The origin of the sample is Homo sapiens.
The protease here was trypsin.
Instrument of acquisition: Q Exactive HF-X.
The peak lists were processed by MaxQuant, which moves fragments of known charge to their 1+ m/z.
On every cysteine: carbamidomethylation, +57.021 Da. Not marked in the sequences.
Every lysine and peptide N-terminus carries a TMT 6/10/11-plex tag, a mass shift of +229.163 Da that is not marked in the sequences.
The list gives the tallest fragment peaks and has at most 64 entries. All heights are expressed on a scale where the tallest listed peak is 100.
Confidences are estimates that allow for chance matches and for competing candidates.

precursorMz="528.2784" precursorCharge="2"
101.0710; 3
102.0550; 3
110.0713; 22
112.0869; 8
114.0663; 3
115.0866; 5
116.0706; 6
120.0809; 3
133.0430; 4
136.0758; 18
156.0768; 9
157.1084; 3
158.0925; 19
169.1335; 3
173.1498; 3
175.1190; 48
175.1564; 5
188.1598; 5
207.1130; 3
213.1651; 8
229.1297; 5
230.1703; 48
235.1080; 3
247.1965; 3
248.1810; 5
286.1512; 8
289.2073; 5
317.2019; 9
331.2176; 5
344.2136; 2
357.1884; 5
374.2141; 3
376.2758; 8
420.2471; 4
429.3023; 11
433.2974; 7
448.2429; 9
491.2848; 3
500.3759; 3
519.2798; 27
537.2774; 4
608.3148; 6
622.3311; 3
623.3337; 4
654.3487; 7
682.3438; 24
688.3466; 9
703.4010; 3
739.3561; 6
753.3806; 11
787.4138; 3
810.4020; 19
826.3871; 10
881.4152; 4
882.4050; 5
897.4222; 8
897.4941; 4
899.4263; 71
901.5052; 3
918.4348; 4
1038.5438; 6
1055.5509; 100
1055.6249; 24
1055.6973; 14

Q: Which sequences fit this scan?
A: SMAYAGAR (0.99)

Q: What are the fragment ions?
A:
- y1, 175.1190
- y4, 374.2141
- y5, 537.2774
- y6, 608.3148
- y7, 739.3561
- b1, 317.2019
- b2, 448.2429
- b3, 519.2798
- b4, 682.3438
- b5, 753.3806
- b6, 810.4020
- y1-H2O, 157.1084
- y1-NH3, 158.0925
- y2-NH3, 229.1297
- y3-NH3, 286.1512
- y4-NH3, 357.1884
- a1, 289.2073
- a2, 420.2471
- a3, 491.2848
- a4, 654.3487
- parent, 1055.5509
- imm. R-NH3, 112.0869
- imm. Y, 136.0758
- intact tag, 230.1703

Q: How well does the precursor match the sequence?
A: With a calculated m/z of 528.2789, the error comes to -1.0 ppm.

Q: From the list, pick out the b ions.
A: b1, b2, b3, b4, b5 and b6.

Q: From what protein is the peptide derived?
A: Malate dehydrogenase, mitochondrial (MDH2, P40926), residues 250 to 257.